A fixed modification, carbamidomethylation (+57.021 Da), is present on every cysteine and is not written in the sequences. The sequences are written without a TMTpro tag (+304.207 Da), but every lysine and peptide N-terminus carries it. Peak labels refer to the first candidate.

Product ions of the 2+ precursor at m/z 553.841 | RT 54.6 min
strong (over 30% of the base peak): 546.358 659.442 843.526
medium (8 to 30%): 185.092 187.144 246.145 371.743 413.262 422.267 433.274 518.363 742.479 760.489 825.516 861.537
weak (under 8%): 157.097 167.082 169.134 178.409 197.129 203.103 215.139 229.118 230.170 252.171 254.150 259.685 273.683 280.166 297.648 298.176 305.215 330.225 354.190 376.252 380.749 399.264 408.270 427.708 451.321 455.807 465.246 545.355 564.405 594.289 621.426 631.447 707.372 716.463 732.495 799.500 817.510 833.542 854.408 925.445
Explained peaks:
- y2, 246.15
- b1, 376.25
- b2, 433.27
- b3, 546.36
- b4, 659.44
- b5, 760.49
- b6, 861.54
- y2-NH3, 229.12
- b5-H2O, 742.48
- b6-H2O, 843.53
- a3, 518.36
- a4, 631.45
- a5, 732.50
- a6, 833.54
- internal-TT-H2O, 185.09
- internal-LT-CO, 187.14
- internal-LT-H2O, 197.13
- internal-TT, 203.10
- internal-LT, 215.14
- whole tag, 305.22
Peptide candidates:
1. AGILTTLN: secure, 99%
Modified residues: only the fixed ones
Molecular formula: C43[13C]7H88N10[15N]2O15
Theoretical neutral mass: 1105.6668 Da
Protein's organism: Homo sapiens
Residues whose order the peaks leave open: L7-N8

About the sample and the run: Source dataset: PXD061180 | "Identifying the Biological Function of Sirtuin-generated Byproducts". This one is from Homo sapiens. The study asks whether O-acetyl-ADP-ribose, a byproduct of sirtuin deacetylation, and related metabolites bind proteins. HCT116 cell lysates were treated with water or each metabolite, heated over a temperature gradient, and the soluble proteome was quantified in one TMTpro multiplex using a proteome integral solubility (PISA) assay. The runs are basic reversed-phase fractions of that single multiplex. Sample conditions: strain: HCT116; material: cell lysate; extract: soluble fraction after 48-58 °C heat gradient; multiplexed treatments: water control, O-acetyl-ADP-ribose, ADP-ribose, nicotinamide, NAD, AMP (1 mM each). Proteolytic enzyme: trypsin. The peptide ions were fragmented by HCD; the mass spectrometer was Orbitrap Fusion Lumos.